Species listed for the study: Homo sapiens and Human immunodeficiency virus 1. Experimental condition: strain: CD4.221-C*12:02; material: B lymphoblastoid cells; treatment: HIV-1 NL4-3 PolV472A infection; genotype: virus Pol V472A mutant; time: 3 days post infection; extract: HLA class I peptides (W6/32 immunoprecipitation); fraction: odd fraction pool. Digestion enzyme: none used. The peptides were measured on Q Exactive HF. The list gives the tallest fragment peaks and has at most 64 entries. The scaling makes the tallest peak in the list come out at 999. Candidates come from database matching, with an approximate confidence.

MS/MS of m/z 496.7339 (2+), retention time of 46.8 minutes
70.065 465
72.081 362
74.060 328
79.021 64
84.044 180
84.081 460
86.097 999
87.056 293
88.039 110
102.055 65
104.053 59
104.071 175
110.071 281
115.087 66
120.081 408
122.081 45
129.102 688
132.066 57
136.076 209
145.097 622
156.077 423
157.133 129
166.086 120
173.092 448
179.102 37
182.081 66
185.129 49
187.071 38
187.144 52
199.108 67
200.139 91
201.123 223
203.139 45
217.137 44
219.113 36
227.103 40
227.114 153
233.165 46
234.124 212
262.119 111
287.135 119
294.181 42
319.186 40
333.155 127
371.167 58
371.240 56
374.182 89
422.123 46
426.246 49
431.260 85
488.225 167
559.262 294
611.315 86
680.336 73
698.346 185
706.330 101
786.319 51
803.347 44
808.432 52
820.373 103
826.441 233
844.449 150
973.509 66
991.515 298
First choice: TANFANFAH
Estimated probability: 99%
PTMs: none | Elemental formula: C45H61N13O13 | Share of listed intensity explained: 36% | Bonds covered: 7 of 8 | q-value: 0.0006 | Protein: Arf-GAP domain and FG repeat-containing protein 1 (AGFG1, P52594) | Organism: Homo sapiens | Observed mass: 991.453 Da | Order not fixed by the main ion series: T1-A2
Fragment matches: 74.060 (a1); 87.056 (Imm-N); 110.071 (Imm-H); 120.081 (Imm-F); 145.097 (a2); 156.077 (y1); 173.092 (b2); 227.114 (y2); 287.135 (b3); 333.155 (internal-ANF); 374.182 (y3); 488.225 (y4); 559.262 (y5); 706.330 (y6); 803.347 (y7-NH3); 820.373 (y7)